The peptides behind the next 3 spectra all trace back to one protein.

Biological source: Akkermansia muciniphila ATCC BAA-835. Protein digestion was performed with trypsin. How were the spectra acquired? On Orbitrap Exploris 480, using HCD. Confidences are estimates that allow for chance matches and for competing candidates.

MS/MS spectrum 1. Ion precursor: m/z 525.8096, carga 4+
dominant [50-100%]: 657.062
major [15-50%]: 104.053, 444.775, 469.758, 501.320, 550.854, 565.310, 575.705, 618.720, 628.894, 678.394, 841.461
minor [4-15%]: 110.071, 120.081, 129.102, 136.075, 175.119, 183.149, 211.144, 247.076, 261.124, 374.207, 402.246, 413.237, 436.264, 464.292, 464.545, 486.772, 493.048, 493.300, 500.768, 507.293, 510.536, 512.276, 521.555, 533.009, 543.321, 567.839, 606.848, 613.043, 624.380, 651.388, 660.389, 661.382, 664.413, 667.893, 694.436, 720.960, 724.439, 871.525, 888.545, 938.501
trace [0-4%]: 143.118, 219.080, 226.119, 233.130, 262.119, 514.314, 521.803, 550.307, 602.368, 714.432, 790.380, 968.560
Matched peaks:
175.119 y1 +R
678.394 y5
888.545 y7 +PL
444.775 y7²⁺
501.320 y8²⁺ +L
550.854 y9²⁺ +V
628.894 y11²⁺ +GV
664.413 y12²⁺ +A
720.960 y13²⁺ +L
533.009 y14³⁺ +R
575.705 y15³⁺ +K
618.720 y16³⁺ +E
464.292 y16⁴⁺
657.062 y17³⁺ +D
493.048 y17⁴⁺
247.076 b2 +MD
500.768 b9²⁺
550.307 b10²⁺ +V
606.848 b11²⁺ +L
514.314 y4-NH3
660.389 y5-H2O
661.382 y5-NH3
871.525 y7-NH3
436.264 y7-NH3²⁺
219.080 a2
521.555 precursor-NH3⁴⁺
183.149 int(LP-CO)
211.144 int(LP)
714.432 int(PLFSLR)
104.053 immonium M
120.081 immonium F
464.545 y16⁴⁺+i
493.300 y17⁴⁺+i
521.803 precursor-NH3⁴⁺+i
Likeliest peptide: MDEKRLAGVVLPLFSLRR
Confidence: almost certain

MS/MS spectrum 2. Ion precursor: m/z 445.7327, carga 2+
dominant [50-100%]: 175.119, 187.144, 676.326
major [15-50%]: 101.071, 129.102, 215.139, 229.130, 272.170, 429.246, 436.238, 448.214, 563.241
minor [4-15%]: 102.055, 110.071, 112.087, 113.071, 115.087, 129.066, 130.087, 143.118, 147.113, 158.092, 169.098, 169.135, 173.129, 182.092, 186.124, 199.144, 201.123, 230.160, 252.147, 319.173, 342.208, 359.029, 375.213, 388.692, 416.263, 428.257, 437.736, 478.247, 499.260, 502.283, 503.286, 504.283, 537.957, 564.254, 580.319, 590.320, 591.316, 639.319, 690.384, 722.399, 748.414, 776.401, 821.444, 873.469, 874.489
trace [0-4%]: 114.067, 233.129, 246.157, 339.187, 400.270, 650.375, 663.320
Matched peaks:
175.119 y1 +R
319.173 y3 +SG
448.214 y4 +E
563.241 y5 +D
676.326 y6 +I
215.139 b2 +TI
158.092 y1-NH3
187.144 a2
102.055 immonium E
112.087 immonium R-NH3
Likeliest peptide: TIIDESGR
Confidence: almost certain

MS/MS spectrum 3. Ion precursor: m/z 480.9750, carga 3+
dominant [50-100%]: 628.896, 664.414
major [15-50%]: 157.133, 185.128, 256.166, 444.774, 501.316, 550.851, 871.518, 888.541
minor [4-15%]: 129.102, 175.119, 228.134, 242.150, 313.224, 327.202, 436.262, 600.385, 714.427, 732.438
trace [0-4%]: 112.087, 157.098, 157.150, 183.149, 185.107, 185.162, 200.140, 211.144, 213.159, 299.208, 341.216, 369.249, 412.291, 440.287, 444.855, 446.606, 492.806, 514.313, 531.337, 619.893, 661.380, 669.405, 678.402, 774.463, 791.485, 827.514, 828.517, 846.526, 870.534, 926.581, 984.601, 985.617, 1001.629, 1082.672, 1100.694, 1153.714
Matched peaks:
175.119 y1 +R
531.337 y4 +SLR
678.402 y5 +F
791.485 y6 +L
888.541 y7 +P
444.774 y7²⁺
1001.629 y8 +L
501.316 y8²⁺
1100.694 y9 +V
550.851 y9²⁺
600.385 y10²⁺ +V
628.896 y11²⁺ +G
664.414 y12²⁺ +A
185.128 b2 +LA
242.150 b3 +G
341.216 b4 +V
440.287 b5 +V
514.313 y4-NH3
661.380 y5-NH3
774.463 y6-NH3
870.534 y7-H2O
871.518 y7-NH3
436.262 y7-NH3²⁺
984.601 y8-NH3
492.806 y8-NH3²⁺
619.893 y11-H2O²⁺
157.133 a2
313.224 a4
412.291 a5
129.102 int(GV-CO)
157.098 int(GV)
183.149 int(LP-CO)
211.144 int(LP)
213.159 int(VL)
228.134 int(AGV)
256.166 int(GVV)
327.202 int(AGVV)
369.249 int(GVVL)
714.427 int(PLFSLR)
112.087 immonium R-NH3
Likeliest peptide: LAGVVLPLFSLRR
Confidence: almost certain

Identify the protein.
4-alpha-glucanotransferase (Amuc_1621, B2ULZ7).

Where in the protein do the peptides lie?
MDEKRLAGVVLPLFSLRR (5-22), LAGVVLPLFSLRR (10-22), TIIDESGR (573-580).

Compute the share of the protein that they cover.
Sequence coverage: 26/623 residues, 4%.